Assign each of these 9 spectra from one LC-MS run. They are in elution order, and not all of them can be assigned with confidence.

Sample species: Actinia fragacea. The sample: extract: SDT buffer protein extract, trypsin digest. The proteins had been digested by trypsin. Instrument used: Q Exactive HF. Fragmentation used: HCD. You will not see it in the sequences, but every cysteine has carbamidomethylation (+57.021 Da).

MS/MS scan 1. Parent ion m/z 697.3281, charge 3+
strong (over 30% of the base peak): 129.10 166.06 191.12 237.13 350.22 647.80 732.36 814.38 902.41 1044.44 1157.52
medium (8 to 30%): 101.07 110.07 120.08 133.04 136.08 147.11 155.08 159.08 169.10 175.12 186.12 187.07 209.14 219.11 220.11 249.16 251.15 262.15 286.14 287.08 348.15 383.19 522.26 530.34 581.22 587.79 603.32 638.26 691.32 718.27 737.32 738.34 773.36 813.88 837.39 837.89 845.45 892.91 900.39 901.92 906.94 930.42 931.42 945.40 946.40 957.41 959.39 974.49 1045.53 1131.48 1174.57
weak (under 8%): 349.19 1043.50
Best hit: RGLNQSCNLVN[+0.9840]LHGCGCK isolated at M+2
Probability correct: 50%
Alternatives: RGLNQSCNLVNLHGCGCK isolated at M+3, probability 30%
A deamidated peptide is hard to tell from a heavier isotope of the unmodified one.
Fragment assignments for the leading candidate:
immonium Q: 101.07
immonium H: 110.07
y1-H2O: 129.10
immonium C(cam): 133.04
y1: 147.11
b9²⁺: 522.26
y5: 581.22
y6: 718.27
b8: 930.42
b8 13C: 931.42
b9: 1043.50

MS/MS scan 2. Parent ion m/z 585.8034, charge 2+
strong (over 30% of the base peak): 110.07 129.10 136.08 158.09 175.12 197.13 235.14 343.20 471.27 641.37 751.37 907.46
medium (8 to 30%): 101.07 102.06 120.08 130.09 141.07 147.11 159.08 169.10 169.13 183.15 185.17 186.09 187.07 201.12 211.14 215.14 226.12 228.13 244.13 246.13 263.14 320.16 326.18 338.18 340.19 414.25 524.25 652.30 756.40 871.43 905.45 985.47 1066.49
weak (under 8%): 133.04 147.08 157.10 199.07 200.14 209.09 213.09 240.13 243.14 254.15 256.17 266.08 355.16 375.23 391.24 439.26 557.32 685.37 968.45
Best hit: YVGVVQGEYR isolated at M+1
Probability correct: 99%
Modified residues: none
Share of listed intensity explained: 35%
Bond coverage: 7 of 9
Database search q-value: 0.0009
Fragment assignments:
immonium Q: 101.07
immonium E: 102.06
immonium Y: 136.08
y1-NH3: 158.09
y1: 175.12
a2: 235.14
int(VGV): 256.17
b2: 263.14
b3: 320.16
y2: 338.18
y4: 524.25
y5: 652.30
b7-H2O: 685.37
y6: 751.37
y8: 907.46

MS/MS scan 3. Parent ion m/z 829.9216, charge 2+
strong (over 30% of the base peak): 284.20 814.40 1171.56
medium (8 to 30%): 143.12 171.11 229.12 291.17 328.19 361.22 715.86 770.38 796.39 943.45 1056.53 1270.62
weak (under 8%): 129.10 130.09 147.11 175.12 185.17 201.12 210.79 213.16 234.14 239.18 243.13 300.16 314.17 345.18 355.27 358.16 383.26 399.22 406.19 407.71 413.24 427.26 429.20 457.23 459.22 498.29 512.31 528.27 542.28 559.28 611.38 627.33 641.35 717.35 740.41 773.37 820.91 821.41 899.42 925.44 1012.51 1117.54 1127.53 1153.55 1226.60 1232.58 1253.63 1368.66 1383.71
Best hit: IDVVDLREPTDDGSK
Probability correct: 99%
Modified residues: none
Mass error: +7.7 ppm
Share of listed intensity explained: 21%
Bond coverage: 9 of 14
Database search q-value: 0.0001
Fragment assignments:
y1-H2O: 129.10
y1-NH3: 130.09
y1: 147.11
a2: 201.12
b2: 229.12
y2: 234.14
y3: 291.17
int(DVV): 314.17
b3: 328.19
y4: 406.19
b4: 427.26
int(DVVD): 429.20
b5: 542.28
y10²⁺: 559.28
y13²⁺: 715.86
y14²⁺: 773.37
parent-H2O²⁺: 820.91
parent-NH3²⁺: 821.41
y10: 1117.54
y11: 1232.58
b11: 1253.63
b12: 1368.66

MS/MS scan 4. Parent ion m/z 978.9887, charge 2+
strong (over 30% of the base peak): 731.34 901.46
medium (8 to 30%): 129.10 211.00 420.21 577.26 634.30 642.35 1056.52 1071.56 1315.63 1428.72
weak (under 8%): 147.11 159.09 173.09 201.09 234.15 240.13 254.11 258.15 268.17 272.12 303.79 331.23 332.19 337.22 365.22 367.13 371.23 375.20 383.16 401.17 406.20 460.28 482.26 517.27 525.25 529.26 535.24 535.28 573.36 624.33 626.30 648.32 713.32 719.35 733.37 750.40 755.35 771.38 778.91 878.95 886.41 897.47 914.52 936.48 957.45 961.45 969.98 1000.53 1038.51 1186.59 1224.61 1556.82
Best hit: EAAEKIEDAVPAVVDGESK
Probability correct: 99%
Modified residues: none
Mass error: -3.0 ppm
Share of listed intensity explained: 54%
Bond coverage: 15 of 18
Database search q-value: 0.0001
Fragment assignments:
y1-H2O: 129.10
y1: 147.11
a2: 173.09
b2: 201.09
y2: 234.15
int(EK-H2O): 240.13
b3-H2O: 254.11
int(EK): 258.15
int(AVP): 268.17
b3: 272.12
int(EKI): 371.23
b4-H2O: 383.16
b4: 401.17
y4: 420.21
int(PAVVD): 482.26
b5: 529.26
y5: 535.24
b6-H2O: 624.33
y6: 634.30
b6: 642.35
y7: 733.37
b7: 771.38
y15²⁺: 778.91
y17²⁺: 878.95
b8: 886.41
y9: 901.46
b9: 957.45
parent-H2O²⁺: 969.98
y10: 1000.53
b10-H2O: 1038.51
b10: 1056.52
y11: 1071.56
y12: 1186.59
b12: 1224.61
y13: 1315.63
y14: 1428.72
y15: 1556.82

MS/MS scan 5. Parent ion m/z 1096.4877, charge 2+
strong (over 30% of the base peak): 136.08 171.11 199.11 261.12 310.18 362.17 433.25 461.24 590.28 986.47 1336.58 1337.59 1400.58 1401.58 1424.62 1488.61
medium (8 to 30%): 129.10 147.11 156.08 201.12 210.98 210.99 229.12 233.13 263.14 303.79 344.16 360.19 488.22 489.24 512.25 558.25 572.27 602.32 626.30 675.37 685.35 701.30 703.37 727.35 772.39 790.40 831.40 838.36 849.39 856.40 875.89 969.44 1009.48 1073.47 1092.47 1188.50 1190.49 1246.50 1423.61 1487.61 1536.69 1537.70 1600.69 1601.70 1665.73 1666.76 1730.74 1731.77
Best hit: TPYVELSPDDAM[+15.9949]QTNAMYK isolated at M+2
Probability correct: 85%
Modified residues: oxidation on M12
Share of listed intensity explained: 75%
Bond coverage: 13 of 18
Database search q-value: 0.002
Fragment assignments:
y1-H2O: 129.10
immonium Y: 136.08
y1: 147.11
a2: 171.11
b2: 199.11
int(LS): 201.12
int(VE): 229.12
int(PY-CO): 233.13
int(PY): 261.12
int(YV): 263.14
y2: 310.18
b3-H2O: 344.16
int(PYV): 360.19
b3: 362.17
a4: 433.25
b4: 461.24
int(PYVE): 489.24
y4: 512.25
b5-H2O: 572.27
b5: 590.28
int(PYVEL): 602.32
y5: 626.30
a6: 675.37
b6-H2O: 685.35
b6: 703.37
y6: 727.35
b7-H2O: 772.39
b7: 790.40
y9-CH4SO: 1009.48
y9: 1073.47
y10: 1188.50
y12-CH4SO: 1336.58
y12-CH4SO 13C: 1337.59
y12: 1400.58
y12 13C: 1401.58
y13-CH4SO: 1423.61
y13-CH4SO 13C: 1424.62
y13: 1487.61
y13 13C: 1488.61
y14: 1600.69
y15-CH4SO: 1665.73
b16-H2O: 1731.77

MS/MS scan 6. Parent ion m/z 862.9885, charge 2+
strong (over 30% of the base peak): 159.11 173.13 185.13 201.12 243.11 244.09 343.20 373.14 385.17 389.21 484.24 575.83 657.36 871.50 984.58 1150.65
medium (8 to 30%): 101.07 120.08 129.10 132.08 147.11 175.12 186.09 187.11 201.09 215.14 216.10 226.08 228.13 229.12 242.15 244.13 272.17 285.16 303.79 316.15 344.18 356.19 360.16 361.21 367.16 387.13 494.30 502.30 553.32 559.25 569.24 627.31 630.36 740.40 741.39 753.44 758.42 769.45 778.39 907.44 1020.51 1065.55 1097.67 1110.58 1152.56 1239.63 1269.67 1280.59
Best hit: LAEGQQLLLQQINQK isolated at M+1
Probability correct: 99%
Modified residues: none
Share of listed intensity explained: 23%
Bond coverage: 9 of 14
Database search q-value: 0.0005
Fragment assignments:
immonium Q: 101.07
y1-H2O: 129.10
y1: 147.11
b2: 185.13
y3: 389.21
y4: 502.30
b6: 627.31
y5: 630.36
b7: 740.40
y6-NH3: 741.39
y6: 758.42
y7: 871.50
y8: 984.58
y9: 1097.67

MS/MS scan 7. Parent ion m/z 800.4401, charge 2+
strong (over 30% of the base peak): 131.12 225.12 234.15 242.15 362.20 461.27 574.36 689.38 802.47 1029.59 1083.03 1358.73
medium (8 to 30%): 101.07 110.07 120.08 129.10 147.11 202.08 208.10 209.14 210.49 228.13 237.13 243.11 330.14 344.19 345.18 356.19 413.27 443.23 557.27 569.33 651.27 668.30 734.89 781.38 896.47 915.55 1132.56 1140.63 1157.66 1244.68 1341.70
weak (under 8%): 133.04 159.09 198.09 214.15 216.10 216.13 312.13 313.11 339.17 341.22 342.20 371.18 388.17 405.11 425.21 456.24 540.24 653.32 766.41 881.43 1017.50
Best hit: LQNSQNLIDLVQSK
Probability correct: 99%
Modified residues: none
Mass error: +1.8 ppm
Share of listed intensity explained: 74%
Bond coverage: 12 of 13
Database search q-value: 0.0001
Fragment assignments:
immonium Q: 101.07
y1-H2O: 129.10
y1: 147.11
int(SQ-H2O): 198.09
int(NS): 202.08
a2: 214.15
int(SQ): 216.10
y2-H2O: 216.13
b2-NH3: 225.12
int(NL): 228.13
y2: 234.15
b2: 242.15
int(QN): 243.11
int(QNS-H2O): 312.13
int(QNS): 330.14
b3-NH3: 339.17
int(NLI): 341.22
int(LID): 342.20
y3-H2O: 344.19
y3-NH3: 345.18
b3: 356.19
y3: 362.20
b4-H2O: 425.21
b4: 443.23
int(NLID): 456.24
y4: 461.27
y5: 574.36
b6-NH3: 668.30
y6: 689.38
y13-H2O²⁺: 734.89
b7-NH3: 781.38
y7: 802.47
y8: 915.55
y9: 1029.59
y10-NH3: 1140.63
y10: 1157.66
y11: 1244.68
y12-NH3: 1341.70
y12: 1358.73

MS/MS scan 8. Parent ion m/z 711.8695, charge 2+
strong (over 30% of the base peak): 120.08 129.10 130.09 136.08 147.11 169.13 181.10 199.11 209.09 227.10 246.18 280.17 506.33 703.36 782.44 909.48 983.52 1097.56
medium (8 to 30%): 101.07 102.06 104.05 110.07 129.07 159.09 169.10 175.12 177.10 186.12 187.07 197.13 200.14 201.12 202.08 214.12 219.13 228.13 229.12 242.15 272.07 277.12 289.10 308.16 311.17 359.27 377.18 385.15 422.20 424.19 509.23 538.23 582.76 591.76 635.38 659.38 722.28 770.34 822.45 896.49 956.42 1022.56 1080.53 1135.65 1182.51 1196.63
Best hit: unknown

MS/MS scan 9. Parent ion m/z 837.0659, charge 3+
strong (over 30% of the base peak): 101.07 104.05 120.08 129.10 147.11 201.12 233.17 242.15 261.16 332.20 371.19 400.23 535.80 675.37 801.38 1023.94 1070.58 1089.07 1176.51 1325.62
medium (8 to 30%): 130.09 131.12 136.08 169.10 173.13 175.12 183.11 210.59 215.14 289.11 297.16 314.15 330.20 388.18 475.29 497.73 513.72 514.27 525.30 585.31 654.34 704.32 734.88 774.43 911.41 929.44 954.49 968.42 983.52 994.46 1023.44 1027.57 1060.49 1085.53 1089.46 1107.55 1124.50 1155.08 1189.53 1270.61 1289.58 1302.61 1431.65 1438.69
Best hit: LFALQN[+0.9840]GGQCFGQMNSVESYKK isolated at M+2
Probability correct: 75%
Alternatives: LFALQNGGQ[+0.9840]CFGQMNSVESYKK isolated at M+2, probability 5%
Fragment assignments for the leading candidate:
immonium Q: 101.07
immonium M: 104.05
immonium F: 120.08
y1-H2O: 129.10
y1-NH3: 130.09
immonium Y: 136.08
y1: 147.11
a2: 233.17
b2: 261.16
b3: 332.20
y4: 525.30
y5: 654.34
y8: 954.49
y18-NH3²⁺: 1023.44
y18-NH3²⁺ 13C: 1023.94
y9: 1085.53
y11: 1270.61